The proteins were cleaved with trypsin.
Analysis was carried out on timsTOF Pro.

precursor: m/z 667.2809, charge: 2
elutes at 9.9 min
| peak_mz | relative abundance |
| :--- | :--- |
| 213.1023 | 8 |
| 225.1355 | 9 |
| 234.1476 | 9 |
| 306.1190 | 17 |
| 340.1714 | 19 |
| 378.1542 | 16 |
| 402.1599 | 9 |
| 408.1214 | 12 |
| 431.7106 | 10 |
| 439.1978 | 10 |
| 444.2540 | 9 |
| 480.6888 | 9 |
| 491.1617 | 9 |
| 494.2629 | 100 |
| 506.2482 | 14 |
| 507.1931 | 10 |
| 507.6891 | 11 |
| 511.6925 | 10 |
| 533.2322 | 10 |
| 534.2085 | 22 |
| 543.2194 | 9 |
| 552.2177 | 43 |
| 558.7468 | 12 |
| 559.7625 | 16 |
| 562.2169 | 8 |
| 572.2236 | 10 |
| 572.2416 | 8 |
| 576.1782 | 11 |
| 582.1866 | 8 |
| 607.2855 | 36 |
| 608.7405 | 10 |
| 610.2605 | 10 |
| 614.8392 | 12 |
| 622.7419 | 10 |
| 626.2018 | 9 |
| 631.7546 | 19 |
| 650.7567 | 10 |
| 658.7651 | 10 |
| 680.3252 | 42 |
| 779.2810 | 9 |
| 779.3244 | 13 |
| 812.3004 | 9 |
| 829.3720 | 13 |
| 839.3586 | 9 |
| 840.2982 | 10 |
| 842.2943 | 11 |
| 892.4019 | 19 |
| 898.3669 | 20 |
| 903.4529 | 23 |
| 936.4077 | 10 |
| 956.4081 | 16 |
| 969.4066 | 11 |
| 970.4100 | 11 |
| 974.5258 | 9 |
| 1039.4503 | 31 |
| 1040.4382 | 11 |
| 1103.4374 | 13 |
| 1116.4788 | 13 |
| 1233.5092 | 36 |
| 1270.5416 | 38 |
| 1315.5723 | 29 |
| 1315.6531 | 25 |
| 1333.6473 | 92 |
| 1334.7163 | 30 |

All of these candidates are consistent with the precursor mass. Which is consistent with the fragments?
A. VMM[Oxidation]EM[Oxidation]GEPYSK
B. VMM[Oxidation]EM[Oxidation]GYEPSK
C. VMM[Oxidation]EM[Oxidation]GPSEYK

The peptide is VMM[Oxidation]EM[Oxidation]GEPYSK (A). b and y ions matched in the spectrum: 9 for A, 7 for B and 6 for C.

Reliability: 99%
Assigned peaks:
234.1476  y2+
494.2629  y4+
680.3252  y6+
956.4081  y8+
1103.4374  y9+
552.2177  y9++
378.1542  b3+
507.1931  b4+
840.2982  b7+
892.4019  y8-CH4SO+
1039.4503  y9-CH4SO+
543.2194  y9-H2O++
608.7405  y10-H2O++
213.1023  b2-H2O+
812.3004  a7+
658.7651  precursor-NH3++